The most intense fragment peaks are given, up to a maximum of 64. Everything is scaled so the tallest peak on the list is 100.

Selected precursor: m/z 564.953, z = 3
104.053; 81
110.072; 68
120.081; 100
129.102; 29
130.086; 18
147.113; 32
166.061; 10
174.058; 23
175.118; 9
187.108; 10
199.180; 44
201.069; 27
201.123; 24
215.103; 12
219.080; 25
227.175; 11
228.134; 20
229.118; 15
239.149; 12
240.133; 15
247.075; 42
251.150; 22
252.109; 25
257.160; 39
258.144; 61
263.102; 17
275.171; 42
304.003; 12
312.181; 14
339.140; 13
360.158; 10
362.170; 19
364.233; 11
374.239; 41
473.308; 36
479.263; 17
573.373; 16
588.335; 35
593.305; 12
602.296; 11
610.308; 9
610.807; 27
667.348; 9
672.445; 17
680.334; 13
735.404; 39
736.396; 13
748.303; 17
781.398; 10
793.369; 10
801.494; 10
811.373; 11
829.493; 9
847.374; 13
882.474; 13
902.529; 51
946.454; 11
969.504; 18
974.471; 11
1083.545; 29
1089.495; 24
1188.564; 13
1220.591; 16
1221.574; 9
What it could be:
1. MDIIHNSFFDVVQK - 0.99
Modified residues: none | Formula: C77H117N19O22S | Calculated mass: 1691.8341 Da | Explained intensity: 75% | Protein match: Chemotaxis phosphatase CheX-like domain-containing protein (HCBAA847_1806, A0AAI8QGU3) | Position in protein: 1-14 | Organism: Helicobacter cinaedi | Order not shown by the fragments: none
Assigned peaks:
104.053; 81 imm. M
110.072; 68 imm. H
120.081; 100 imm. F
129.102; 29 y1-H2O
130.086; 18 y1-NH3
147.113; 32 y1
166.061; 10 ?
174.058; 23 ?
175.118; 9 ?
187.108; 10 internal-DV-CO
199.180; 44 internal-II-CO
201.069; 27 ?
201.123; 24 internal-DI-CO
215.103; 12 internal-DV
219.080; 25 a2
227.175; 11 internal-II
228.134; 20 internal-VQ
229.118; 15 internal-DI
239.149; 12 ?
240.133; 15 ?
247.075; 42 b2
251.150; 22 internal-IH
252.109; 25 internal-HN
257.160; 39 y2-H2O
258.144; 61 y2-NH3
263.102; 17 internal-FD
275.171; 42 y2
304.003; 12 ?
312.181; 14 ?
339.140; 13 internal-HNS
360.158; 10 b3
362.170; 19 internal-FDV
364.233; 11 internal-IIH
374.239; 41 y3
473.308; 36 y4
479.263; 17 internal-DIIH
573.373; 16 ?
588.335; 35 y5
593.305; 12 ?
602.296; 11 y10-NH3(2+)
610.308; 9 b5
610.807; 27 y10(2+)
667.348; 9 y11(2+)
672.445; 17 ?
680.334; 13 ?
735.404; 39 y6
736.396; 13 ?
748.303; 17 ?
781.398; 10 y13(2+)
793.369; 10 b7-H2O
801.494; 10 ?
811.373; 11 b7
829.493; 9 ?
847.374; 13 ?
882.474; 13 y7
902.529; 51 ?
946.454; 11 ?
969.504; 18 y8
974.471; 11 ?
1083.545; 29 y9
1089.495; 24 ?
1188.564; 13 ?
1220.591; 16 ?
1221.574; 9 ?

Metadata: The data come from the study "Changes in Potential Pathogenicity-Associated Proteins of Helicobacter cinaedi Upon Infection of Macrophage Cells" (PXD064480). Sample source (organism): Helicobacter cinaedi CCUG 18818 = ATCC BAA-847. Sample details: strain: ATCC BAA-847. The sample was digested using trypsin. The data come from Q Exactive HF.